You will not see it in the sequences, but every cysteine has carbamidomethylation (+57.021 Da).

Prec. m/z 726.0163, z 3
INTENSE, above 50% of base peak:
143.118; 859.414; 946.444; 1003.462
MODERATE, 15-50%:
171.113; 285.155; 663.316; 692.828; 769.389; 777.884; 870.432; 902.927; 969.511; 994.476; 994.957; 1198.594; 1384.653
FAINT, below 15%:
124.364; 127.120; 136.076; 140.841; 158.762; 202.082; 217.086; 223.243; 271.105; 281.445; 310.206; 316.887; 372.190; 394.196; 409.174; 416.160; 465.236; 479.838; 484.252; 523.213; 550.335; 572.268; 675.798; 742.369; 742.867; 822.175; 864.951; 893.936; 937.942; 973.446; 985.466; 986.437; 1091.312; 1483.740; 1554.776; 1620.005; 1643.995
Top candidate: GINSSYAVWNDVTGK[+100.0160]AHEK
P(correct): 0.80
Runners-up: GINSSYAVWNDVTGKAHEK[+100.0160] [0.15]
These differ only in where the modification sits.
Neutral mass: 2175.027 Da
Annotation, taking the likeliest candidate:
136.076 → imm. Y
143.118 → a2
171.113 → b2
202.082 → NS internal
285.155 → b3
372.190 → b4
409.174 → SSYA internal
416.160 → WND internal
484.252 → y4
692.828 → y11²⁺
742.369 → y12²⁺
742.867 → y12²⁺ 13C
769.389 → y6
777.884 → y13²⁺
859.414 → y14²⁺
870.432 → y7
893.936 → y15-H2O²⁺
902.927 → y15²⁺
937.942 → y16-NH3²⁺
946.444 → y16²⁺
969.511 → y8
994.476 → y17-H2O²⁺
994.957 → y17-NH3²⁺
1003.462 → y17²⁺
1384.653 → y11
1483.740 → y12
1554.776 → y13

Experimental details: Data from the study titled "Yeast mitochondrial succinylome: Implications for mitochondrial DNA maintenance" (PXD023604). Taxon: Saccharomyces cerevisiae. Experimental condition: material: mitochondria (mitoplasts); genotype: wild type; extract: anti-succinyllysine enrichment. Proteolysis: trypsin. Run on LTQ Orbitrap Elite, fragmented with HCD.